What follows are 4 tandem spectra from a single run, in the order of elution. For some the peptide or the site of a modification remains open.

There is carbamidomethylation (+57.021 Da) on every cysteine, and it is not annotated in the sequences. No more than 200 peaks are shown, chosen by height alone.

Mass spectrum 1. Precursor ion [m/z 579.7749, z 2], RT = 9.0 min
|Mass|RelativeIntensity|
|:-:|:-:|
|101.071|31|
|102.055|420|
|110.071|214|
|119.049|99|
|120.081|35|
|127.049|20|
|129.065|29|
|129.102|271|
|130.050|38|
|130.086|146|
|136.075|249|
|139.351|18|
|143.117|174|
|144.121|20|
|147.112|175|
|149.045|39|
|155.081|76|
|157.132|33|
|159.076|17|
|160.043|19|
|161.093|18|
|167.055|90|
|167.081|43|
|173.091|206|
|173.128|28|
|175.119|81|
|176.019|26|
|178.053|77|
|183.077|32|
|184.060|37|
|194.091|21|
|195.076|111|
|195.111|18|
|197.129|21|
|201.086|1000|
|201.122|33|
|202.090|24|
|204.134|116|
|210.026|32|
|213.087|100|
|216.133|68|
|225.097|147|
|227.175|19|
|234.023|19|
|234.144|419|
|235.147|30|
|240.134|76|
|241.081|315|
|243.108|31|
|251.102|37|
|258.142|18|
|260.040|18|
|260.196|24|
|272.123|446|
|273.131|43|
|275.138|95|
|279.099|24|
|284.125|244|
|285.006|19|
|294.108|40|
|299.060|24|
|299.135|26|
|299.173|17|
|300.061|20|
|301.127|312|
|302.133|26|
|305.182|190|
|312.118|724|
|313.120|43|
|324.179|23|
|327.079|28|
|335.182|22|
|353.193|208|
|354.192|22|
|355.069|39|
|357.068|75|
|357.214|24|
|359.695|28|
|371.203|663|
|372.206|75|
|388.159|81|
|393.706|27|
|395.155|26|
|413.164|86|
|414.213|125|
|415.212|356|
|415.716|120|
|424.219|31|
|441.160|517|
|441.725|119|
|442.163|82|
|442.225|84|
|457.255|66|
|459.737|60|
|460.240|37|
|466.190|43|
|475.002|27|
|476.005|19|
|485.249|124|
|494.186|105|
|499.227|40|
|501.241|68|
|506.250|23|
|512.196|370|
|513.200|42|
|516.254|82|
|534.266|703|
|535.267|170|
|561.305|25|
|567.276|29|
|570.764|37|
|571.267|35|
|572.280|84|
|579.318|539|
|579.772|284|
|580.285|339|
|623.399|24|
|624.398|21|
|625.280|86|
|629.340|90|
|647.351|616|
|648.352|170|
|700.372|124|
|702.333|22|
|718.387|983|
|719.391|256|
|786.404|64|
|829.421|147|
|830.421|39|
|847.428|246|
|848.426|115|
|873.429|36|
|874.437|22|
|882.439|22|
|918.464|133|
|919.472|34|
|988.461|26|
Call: EE[Dehydrated]AEALYHSK
Assignment confidence: low, 55%
Close rivals: E[Dehydrated]EAEALYHSK (very low, 35%)
Fragment ions for the first candidate: 102.055 is a1, 110.071 is Imm-H, 129.102 is y1-H2O, 130.086 is y1-NH3, 136.075 is Imm-Y, 147.112 is y1, 155.081 is E[Dehydrated]A-CO internal, 173.091 is AE-CO internal, 183.077 is E[Dehydrated]A internal, 201.086 is AE internal, 202.090 is AE internal+i, 213.087 is a2, 216.133 is y2-H2O, 225.097 is HS internal, 234.144 is y2, 235.147 is y2+i, 241.081 is b2, 272.123 is AEA internal, 284.125 is a3, 294.108 is b3-H2O, 301.127 is YH internal, 302.133 is YH internal+i, 312.118 is b3, 313.120 is b3+i, 324.179 is y5^2, 353.193 is y3-H2O, 359.695 is y6^2, 371.203 is y3, 372.206 is y3+i, 388.159 is YHS internal, 413.164 is a4, 414.213 is LYH internal, 415.212 is y7-H2O^2, 415.716 is y7-H2O^2+i, 424.219 is y7^2, 441.160 is b4, 442.163 is b4+i, 459.737 is y8^2, 460.240 is y8^2+i, 485.249 is ALYH internal, 494.186 is b5-H2O, 501.241 is LYHS internal, 506.250 is y9-H2O^2, 512.196 is b5, 513.200 is b5+i, 516.254 is y4-H2O, 534.266 is y4, 535.267 is y4+i, 570.764 is p-H2O^2, 571.267 is p-H2O^2+i, 579.772 is p^2, 625.280 is b6, 629.340 is y5-H2O, 647.351 is y5, 648.352 is y5+i, 700.372 is y6-H2O, 718.387 is y6, 719.391 is y6+i, 829.421 is y7-H2O, 830.421 is y7-H2O+i, 847.428 is y7, 848.426 is y7+i, 918.464 is y8, 919.472 is y8+i

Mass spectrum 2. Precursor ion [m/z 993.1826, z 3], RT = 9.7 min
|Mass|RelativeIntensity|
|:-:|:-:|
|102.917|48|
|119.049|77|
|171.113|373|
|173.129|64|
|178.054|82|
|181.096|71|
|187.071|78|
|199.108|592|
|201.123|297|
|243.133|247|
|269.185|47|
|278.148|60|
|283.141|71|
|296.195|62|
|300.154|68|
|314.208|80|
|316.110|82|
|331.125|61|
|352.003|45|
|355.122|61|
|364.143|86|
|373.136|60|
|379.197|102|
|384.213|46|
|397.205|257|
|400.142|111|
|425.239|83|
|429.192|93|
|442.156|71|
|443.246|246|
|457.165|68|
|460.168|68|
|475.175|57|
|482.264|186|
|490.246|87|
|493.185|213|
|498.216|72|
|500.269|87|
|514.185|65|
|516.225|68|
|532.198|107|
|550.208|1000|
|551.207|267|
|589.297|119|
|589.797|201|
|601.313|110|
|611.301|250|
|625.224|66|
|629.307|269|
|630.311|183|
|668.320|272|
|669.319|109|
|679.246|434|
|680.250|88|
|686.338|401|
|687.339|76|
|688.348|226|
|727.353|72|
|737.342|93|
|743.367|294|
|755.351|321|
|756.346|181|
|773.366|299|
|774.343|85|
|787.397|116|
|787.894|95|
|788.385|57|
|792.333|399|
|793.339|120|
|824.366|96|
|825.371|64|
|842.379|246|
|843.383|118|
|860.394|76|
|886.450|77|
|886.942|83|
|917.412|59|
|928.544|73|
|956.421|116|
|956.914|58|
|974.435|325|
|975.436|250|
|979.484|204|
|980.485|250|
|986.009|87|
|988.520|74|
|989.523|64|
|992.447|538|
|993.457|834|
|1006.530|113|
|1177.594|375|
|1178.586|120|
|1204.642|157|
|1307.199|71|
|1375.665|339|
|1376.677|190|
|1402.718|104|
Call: KVTATTTTTTPTPTPTPTPTPTTTTTTEK at M+2
Assignment confidence: low, 60%
Close rivals: none close
Fragment ions: 490.246 is y9^2, 589.297 is y11^2, 589.797 is y11^2+i, 688.348 is y13^2, 787.397 is y15^2, 787.894 is y15^2+i, 886.450 is y17^2, 979.484 is y9, 980.485 is y9+i, 988.520 is b10-H2O, 989.523 is b10-H2O+i, 1006.530 is b10, 1177.594 is y11, 1204.642 is b12, 1375.665 is y13, 1376.677 is y13+i, 1402.718 is b14

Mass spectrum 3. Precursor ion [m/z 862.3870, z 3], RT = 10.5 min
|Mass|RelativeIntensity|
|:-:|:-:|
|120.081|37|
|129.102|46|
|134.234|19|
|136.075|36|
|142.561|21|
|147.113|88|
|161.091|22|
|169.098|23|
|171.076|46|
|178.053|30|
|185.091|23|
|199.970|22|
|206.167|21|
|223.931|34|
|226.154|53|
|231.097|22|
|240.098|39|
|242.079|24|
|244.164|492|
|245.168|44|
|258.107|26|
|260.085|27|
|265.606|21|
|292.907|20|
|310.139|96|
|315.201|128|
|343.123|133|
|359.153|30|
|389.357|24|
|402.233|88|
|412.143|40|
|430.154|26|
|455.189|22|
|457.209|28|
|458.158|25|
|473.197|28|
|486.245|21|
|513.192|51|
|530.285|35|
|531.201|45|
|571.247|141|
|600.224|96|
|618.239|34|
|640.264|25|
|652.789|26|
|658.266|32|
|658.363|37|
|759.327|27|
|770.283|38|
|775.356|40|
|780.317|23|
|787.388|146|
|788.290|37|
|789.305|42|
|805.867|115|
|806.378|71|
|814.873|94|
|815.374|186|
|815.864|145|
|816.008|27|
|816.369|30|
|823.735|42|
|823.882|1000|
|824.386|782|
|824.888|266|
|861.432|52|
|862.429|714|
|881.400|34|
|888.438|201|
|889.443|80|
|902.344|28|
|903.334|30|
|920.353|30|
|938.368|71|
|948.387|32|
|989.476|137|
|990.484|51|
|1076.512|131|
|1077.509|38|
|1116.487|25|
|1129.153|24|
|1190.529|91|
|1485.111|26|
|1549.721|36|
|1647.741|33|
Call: DGSTSTSSTNPPDFNSTTEQQSAPK at M+1
Assignment confidence: fairly high, 90%
Close rivals: none close
Fragment ions: 120.081 is Imm-F, 129.102 is y1-H2O, 147.113 is y1, 169.098 is AP internal, 226.154 is y2-H2O, 231.097 is TE internal, 240.098 is EQ-H2O internal, 242.079 is b3-H2O, 244.164 is y2, 245.168 is y2+i, 258.107 is EQ internal, 260.085 is b3, 310.139 is PPD internal, 315.201 is y3, 343.123 is b4-H2O, 359.153 is TEQ internal, 402.233 is y4, 430.154 is b5-H2O, 457.209 is PPDF internal, 473.197 is EQQS internal, 486.245 is y9-H2O^2, 530.285 is y5, 531.201 is b6-H2O, 571.247 is PPDFN internal, 618.239 is b7-H2O, 658.363 is y6, 775.356 is y14^2, 787.388 is y7, 814.873 is y15-H2O^2, 815.374 is y15-NH3^2, 823.882 is y15^2, 824.386 is y15^2+i, 824.888 is y15^2+2i, 888.438 is y8, 889.443 is y8+i, 920.353 is b10-H2O, 938.368 is b10, 989.476 is y9, 990.484 is y9+i, 1076.512 is y10, 1077.509 is y10+i, 1549.721 is y14

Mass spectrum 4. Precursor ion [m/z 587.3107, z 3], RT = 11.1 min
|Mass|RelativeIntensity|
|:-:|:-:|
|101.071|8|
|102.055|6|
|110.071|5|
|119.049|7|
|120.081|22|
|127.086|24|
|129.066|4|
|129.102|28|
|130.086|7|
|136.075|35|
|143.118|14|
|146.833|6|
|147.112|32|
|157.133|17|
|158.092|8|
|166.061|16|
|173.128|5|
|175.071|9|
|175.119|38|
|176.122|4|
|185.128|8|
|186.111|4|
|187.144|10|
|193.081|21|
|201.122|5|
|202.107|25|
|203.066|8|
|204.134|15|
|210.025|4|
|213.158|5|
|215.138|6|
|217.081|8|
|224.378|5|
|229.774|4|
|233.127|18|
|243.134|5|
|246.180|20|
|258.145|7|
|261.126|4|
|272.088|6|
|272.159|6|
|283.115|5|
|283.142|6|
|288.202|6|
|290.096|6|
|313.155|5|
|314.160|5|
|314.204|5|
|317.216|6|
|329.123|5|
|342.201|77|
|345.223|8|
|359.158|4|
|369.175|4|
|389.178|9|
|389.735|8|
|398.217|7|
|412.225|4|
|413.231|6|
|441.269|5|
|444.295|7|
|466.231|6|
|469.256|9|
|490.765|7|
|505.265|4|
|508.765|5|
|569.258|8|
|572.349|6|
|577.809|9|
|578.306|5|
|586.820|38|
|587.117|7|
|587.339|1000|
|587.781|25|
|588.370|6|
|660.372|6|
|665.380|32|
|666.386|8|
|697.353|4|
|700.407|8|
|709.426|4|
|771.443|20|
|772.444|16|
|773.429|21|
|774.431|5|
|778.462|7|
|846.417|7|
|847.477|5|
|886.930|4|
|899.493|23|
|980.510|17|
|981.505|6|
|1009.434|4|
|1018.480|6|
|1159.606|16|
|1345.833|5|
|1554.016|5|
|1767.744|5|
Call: IASEAQPYQAQQVGIR at M+1
Assignment confidence: high, 99%
Close rivals: none close
Fragment ions: 101.071 is Imm-Q, 102.055 is Imm-E, 136.075 is Imm-Y, 157.133 is a2, 158.092 is y1-NH3, 175.119 is y1, 176.122 is y1+i, 185.128 is b2, 272.159 is b3, 288.202 is y2, 345.223 is y3, 389.178 is QPY internal, 444.295 is y4, 572.349 is y5, 697.353 is b7, 700.407 is y6, 771.443 is y7, 772.444 is y7+i, 899.493 is y8, 1159.606 is y10

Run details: Organisms in this study: Dictyostelium discoideum and Salmonella enterica subsp. enterica serovar Typhimurium str. 14028S. Sample conditions: fraction: gel slice 1. For digestion, trypsin was used. MS instrument: Q Exactive | fragmentation: HCD.